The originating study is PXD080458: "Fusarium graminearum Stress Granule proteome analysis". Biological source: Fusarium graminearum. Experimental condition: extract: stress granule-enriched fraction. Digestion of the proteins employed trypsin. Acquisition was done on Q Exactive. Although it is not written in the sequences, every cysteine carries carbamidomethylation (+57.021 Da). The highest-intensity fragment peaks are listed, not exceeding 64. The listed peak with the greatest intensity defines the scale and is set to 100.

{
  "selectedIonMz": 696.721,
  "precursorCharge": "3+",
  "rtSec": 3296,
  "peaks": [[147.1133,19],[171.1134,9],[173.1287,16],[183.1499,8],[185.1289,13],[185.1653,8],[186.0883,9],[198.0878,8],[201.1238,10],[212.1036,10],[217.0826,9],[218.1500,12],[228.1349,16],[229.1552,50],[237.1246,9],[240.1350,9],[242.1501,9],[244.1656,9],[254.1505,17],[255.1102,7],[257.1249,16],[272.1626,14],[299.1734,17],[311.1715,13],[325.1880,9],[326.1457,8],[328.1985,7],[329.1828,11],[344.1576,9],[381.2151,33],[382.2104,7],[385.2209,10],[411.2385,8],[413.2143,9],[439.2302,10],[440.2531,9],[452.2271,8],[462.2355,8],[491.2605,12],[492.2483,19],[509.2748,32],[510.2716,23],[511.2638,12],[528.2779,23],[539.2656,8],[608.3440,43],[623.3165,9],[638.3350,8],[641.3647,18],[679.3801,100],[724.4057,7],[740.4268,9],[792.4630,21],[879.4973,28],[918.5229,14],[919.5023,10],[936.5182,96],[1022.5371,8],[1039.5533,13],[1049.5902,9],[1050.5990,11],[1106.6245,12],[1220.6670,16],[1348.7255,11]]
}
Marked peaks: 147.1133: y1; 171.1134: GL internal; 185.1289: LA internal; 186.0883: GQ internal; 201.1238: y2-NH3; 218.1500: y2; 228.1349: VQ internal; 254.1505: SLA-H2O internal; 257.1249: b3; 272.1626: SLA internal; 299.1734: AVQ internal; 311.1715: QSL-H2O internal; 326.1457: b4-H2O; 329.1828: QSL internal; 344.1576: b4; 381.2151: y3; 439.2302: b5-H2O; 440.2531: y8++; 462.2355: AVQY internal; 491.2605: y4-H2O; 492.2483: y4-NH3; 509.2748: y4; 510.2716: b6-H2O; 528.2779: b6; 608.3440: y5; 641.3647: b7; 679.3801: y6; 724.4057: y16++; 740.4268: b8; 792.4630: y7; 879.4973: y8; 936.5182: y9; 1022.5371: b13-NH3; 1039.5533: b13; 1106.6245: y11; 1220.6670: y13; 1348.7255: y15
What it could be:
1. AGQSLAIVGAGGGLGSIAVQYAK (0.99)
Mods: none
Chemical formula: C92H154N26O29
Calculated monoisotopic mass: 2087.1375 Da
Explained intensity: 72%
Source protein: alcohol dehydrogenase (FUG_LOCUS474722, A0A2H3HJW1)
Species: Gibberella zeae
Precursor neutral mass: 2087.141 Da
Order not fixed by the main ion series: A1-Q3, L5-A6, G9-A10